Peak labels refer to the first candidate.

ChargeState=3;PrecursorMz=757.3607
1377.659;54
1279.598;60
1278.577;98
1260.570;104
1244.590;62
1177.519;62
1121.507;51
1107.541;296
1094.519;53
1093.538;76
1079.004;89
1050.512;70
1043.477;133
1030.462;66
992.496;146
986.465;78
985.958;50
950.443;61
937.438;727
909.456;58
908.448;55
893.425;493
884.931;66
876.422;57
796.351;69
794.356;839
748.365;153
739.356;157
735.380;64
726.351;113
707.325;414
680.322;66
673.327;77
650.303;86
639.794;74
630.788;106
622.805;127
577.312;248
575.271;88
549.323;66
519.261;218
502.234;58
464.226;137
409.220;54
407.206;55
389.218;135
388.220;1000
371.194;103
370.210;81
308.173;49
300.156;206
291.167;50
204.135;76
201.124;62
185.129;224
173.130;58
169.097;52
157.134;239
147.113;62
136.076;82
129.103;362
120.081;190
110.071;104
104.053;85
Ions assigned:
104.053: immonium M
120.081: immonium F
129.103: y1-18
147.113: y1
157.134: a2
173.130: int. TV-28
185.129: b2
201.124: int. TV
204.135: y2
291.167: y3
300.156: b3
370.210: y4-18
371.194: b4
388.220: y4
502.234: b5
519.261: y5
630.788: b12-18^2
639.794: b12^2
650.303: y6
680.322: b13-18^2
707.325: y7
794.356: y8
884.931: y17^2
893.425: y9
950.443: y18^2
985.958: y19^2
986.465: y19^2+i
992.496: y10
1030.462: b10
1043.477: y20^2
1079.004: y21^2
1093.538: y11
1260.570: b12-18
1278.577: b12
1377.659: b13
Candidate peptides:
1. IADAMNNGKDFTVVSGMMPSGK	near certain
PTMs: none
Bonds covered: 17 of 21
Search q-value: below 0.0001
Protein match: Tryptophan--tRNA ligase (trpS, Q6LWW2)
Residues: 53-74
Taxon: Methanococcus maripaludis
Precursor neutral mass: 2269.060 Da
Stretches of unproven order: N6-D10

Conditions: The study's record names Nitratidesulfovibrio vulgaris str. Hildenborough and Methanococcus maripaludis S2. Proteins were proteolysed with trypsin. Fragmentation by HCD; spectra measured on Orbitrap Exploris 480.